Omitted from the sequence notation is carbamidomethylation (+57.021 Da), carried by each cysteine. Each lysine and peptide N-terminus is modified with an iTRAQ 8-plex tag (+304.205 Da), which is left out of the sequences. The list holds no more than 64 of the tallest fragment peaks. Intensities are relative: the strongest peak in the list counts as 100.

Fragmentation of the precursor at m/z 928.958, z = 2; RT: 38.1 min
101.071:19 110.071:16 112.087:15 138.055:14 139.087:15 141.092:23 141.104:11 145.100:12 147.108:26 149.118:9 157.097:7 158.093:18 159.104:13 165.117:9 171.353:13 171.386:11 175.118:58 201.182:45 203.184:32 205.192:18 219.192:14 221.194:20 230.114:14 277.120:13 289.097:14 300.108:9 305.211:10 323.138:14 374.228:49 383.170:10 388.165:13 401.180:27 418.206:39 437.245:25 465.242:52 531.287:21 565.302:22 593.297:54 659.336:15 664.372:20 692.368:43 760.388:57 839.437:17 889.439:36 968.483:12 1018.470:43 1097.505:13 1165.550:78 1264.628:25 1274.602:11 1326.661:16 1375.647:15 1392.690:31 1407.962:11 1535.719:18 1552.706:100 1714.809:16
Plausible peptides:
1. CQVFEETQIGGER 0.99
Modified residues: only the fixed ones
Molecular formula: C71[13C]7H125N22[15N]O27S
Theoretical neutral mass: 1855.9041 Da
Intensity explained: 58%
Bond coverage: 10 of 12
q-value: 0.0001
Protein match: T-complex protein 1 subunit eta (CCT7, A0A8C2XYB5)
Location: 413-425
Species: Capra hircus
Neutral mass: 1855.901 Da
Residues the ladder does not order: G10-E12
Ion assignments:
101.071 19 imm(Q)
110.071 16 unassigned
112.087 15 imm(R-NH3)
138.055 14 unassigned
139.087 15 unassigned
141.092 23 unassigned
141.104 11 unassigned
145.100 12 unassigned
147.108 26 unassigned
149.118 9 unassigned
157.097 7 unassigned
158.093 18 y1-NH3
159.104 13 unassigned
165.117 9 unassigned
171.353 13 unassigned
171.386 11 unassigned
175.118 58 y1
201.182 45 unassigned
203.184 32 unassigned
205.192 18 unassigned
219.192 14 unassigned
221.194 20 unassigned
230.114 14 internal-TQ
277.120 13 unassigned
289.097 14 unassigned
300.108 9 unassigned
305.211 10 tag ion
323.138 14 unassigned
374.228 49 unassigned
383.170 10 unassigned
388.165 13 unassigned
401.180 27 y4-NH3
418.206 39 y4
437.245 25 a1
465.242 52 b1
531.287 21 y5
565.302 22 a2
593.297 54 b2
659.336 15 y6
664.372 20 a3
692.368 43 b3
760.388 57 y7
839.437 17 b4
889.439 36 y8
968.483 12 b5
1018.470 43 y9
1097.505 13 b6
1165.550 78 y10
1264.628 25 y11
1274.602 11 unassigned
1326.661 16 unassigned
1375.647 15 y12-NH3
1392.690 31 y12
1407.962 11 unassigned
1535.719 18 b11-H2O
1552.706 100 unassigned
1714.809 16 unassigned

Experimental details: The sample was sourced from Capra hircus. Experimental condition: strain: Anhui white goat; material: ovary; itraq mix: prepubertal and pubertal ovaries. Digestion enzyme: trypsin. These spectra were measured on Q Exactive HF.